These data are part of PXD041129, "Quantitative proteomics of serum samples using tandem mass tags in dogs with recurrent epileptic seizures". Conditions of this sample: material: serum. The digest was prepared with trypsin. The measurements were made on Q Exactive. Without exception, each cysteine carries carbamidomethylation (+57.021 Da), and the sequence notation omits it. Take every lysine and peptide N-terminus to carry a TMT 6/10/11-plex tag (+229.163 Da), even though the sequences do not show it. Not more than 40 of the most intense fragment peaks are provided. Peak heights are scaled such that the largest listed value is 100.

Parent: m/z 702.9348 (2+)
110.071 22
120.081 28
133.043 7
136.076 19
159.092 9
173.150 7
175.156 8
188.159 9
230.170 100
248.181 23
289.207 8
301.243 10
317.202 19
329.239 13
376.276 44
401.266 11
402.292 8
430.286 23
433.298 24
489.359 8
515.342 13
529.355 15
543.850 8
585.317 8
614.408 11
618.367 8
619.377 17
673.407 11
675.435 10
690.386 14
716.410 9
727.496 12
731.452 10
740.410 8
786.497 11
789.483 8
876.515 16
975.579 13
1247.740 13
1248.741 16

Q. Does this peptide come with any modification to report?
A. No, there is none to report.

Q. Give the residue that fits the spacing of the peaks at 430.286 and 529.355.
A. The observed gap, 99.069, agrees with the residue mass of valine (V), 99.068.

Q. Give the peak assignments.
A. 376.276 is y1; 433.298 is y2; 619.377 is y3; 789.483 is y5; 876.515 is y6; 975.579 is y7; 317.202 is b1; 430.286 is b2; 529.355 is b3; 673.407 is b5; 786.497 is b6; 289.207 is a1; 402.292 is a2; 159.092 is W immonium; 230.170 is intact tag

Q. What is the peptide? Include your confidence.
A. SLVSGLWGK
Confidence: 99%

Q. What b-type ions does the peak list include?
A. b1, b2, b3, b5 and b6.